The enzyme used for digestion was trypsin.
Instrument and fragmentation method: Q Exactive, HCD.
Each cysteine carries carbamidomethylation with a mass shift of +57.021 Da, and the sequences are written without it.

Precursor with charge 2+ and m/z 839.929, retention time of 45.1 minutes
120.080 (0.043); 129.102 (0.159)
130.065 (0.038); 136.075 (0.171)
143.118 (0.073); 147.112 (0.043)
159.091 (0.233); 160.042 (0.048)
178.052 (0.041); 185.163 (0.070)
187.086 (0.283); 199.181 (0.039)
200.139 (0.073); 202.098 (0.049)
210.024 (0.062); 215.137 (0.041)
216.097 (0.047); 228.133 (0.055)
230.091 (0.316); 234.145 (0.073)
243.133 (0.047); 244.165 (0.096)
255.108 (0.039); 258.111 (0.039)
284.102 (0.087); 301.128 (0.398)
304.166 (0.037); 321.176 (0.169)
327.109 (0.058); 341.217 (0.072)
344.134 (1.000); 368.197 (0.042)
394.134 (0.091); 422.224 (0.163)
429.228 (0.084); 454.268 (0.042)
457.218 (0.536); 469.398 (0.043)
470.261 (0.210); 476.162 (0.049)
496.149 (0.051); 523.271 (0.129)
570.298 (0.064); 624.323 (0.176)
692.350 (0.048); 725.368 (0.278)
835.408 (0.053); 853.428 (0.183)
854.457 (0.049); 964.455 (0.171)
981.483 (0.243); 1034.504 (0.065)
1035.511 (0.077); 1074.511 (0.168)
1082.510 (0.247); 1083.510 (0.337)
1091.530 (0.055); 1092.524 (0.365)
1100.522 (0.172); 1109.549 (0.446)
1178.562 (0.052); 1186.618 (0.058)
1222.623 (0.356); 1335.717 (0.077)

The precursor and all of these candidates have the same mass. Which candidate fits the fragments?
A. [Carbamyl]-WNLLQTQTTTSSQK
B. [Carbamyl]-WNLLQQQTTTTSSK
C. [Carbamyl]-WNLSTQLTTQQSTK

[Carbamyl]-WNLLQQQTTTTSSK, option B.

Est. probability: 90%
Ion assignments: 129.102: y(1)-H2O; 147.112: y(1); 159.091: immonium W; 200.139: internal NL-CO; 202.098: a(1); 228.133: internal NL; 230.091: b(1); 234.145: y(2); 321.176: y(3); 327.109: b(2)-NH3; 341.217: internal NLL; 344.134: b(2); 422.224: y(4); 429.228: a(3); 457.218: b(3); 523.271: y(5); 570.298: b(4); 624.323: y(6); 725.368: y(7); 835.408: y(8)-H2O; 853.428: y(8); 964.455: y(9)-NH3; 981.483: y(9); 1091.530: y(10)-H2O; 1092.524: y(10)-NH3; 1109.549: y(10); 1222.623: y(11); 1335.717: y(12)